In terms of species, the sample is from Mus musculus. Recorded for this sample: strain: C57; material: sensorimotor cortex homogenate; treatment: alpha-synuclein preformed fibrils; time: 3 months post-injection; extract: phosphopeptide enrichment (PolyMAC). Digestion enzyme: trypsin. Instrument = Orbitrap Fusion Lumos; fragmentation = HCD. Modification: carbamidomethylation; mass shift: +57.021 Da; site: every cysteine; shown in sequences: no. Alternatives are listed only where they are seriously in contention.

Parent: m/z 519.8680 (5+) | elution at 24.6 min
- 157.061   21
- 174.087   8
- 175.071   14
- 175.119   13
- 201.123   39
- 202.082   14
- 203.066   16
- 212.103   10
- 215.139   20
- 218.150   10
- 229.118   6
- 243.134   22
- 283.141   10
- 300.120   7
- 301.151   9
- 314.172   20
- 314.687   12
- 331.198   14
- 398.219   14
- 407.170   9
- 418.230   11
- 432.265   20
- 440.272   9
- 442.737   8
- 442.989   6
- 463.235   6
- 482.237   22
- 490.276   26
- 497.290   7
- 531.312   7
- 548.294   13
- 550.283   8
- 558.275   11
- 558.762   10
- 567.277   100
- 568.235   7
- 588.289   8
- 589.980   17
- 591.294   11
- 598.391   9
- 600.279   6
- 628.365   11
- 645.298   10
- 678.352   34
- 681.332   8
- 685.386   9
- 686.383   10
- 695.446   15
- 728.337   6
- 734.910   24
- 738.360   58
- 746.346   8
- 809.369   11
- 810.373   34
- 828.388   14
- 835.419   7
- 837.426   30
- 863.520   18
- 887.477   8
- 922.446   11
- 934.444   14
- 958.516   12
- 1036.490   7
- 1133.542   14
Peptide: LFHVSEDPSDPNEKHPNLVHKR
Confidence: 90%
Formula: C114H175N35O35
Calculated mass: 2594.2990 Da
Mass error: +1.8 ppm
Taxon: Mus musculus
Observed mass: 2594.304 Da
Residues whose order the peaks leave open: L1-H3, S5-D7, P8-D10, N12-H15, P16-N17, L18-V19, H20-K21
Peak identities:
mz,ion
810.37,b7-H2O
490.28,y12^3+
734.91,y12^2+
432.27,y7^2+
863.52,y7
589.98,y15^3+
828.39,b7
398.22,b3
175.12,y1
218.15,y5^3+
686.38,y11^2+
440.27,y3
497.29,b4
Apparently also in the isolation window: SDPYHATTGPLSPSK (3+), giving b2 203.07, b3 300.12, y3 331.20, y4 418.23, y5 531.31, y6 628.37, y7 685.39, y10 958.52